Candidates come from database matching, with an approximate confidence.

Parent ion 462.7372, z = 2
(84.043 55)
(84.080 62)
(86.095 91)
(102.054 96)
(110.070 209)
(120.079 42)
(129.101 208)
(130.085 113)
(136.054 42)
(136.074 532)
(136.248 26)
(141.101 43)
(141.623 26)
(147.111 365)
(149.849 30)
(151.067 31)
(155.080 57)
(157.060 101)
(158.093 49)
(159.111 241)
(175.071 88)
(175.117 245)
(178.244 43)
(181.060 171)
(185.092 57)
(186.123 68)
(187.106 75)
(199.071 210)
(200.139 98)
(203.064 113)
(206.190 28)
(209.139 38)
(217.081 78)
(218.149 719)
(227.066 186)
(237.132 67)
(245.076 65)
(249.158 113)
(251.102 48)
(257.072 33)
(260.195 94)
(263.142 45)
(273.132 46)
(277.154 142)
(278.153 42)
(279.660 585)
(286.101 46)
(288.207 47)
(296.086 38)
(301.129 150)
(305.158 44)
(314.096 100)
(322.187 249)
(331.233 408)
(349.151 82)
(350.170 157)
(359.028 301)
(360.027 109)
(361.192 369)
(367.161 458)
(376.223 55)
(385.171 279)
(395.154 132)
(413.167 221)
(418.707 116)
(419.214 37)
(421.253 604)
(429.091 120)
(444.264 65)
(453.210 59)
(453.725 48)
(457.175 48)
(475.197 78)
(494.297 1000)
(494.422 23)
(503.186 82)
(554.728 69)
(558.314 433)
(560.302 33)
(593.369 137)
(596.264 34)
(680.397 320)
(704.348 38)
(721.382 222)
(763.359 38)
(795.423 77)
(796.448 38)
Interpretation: EDSVYLAK
Certainty: 99%
Mods: none
Elemental formula: C41H65N9O15
Calculated mass: 923.4600 Da
Mass error: -0.2 ppm
Cleavages seen: 7 of 7
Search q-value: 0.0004
Stretches of unproven order: none
Peaks accounted for: 84.043 Imm-E-H2O, 84.080 Imm-K-NH3, 86.095 Imm-L/I, 102.054 a1, 129.101 y1-H2O, 130.085 y1-NH3, 136.074 Imm-Y, 147.111 y1, 200.139 y2-H2O, 217.081 a2, 218.149 y2, 227.066 b2-H2O, 245.076 b2, 314.096 b3-H2O, 331.233 y3, 350.170 internal SVY, 376.223 internal VYL, 413.167 b4-H2O, 494.297 y4, 593.369 y5, 680.397 y6, 795.423 y7

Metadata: The sample was digested using trypsin. Fragmentation by HCD.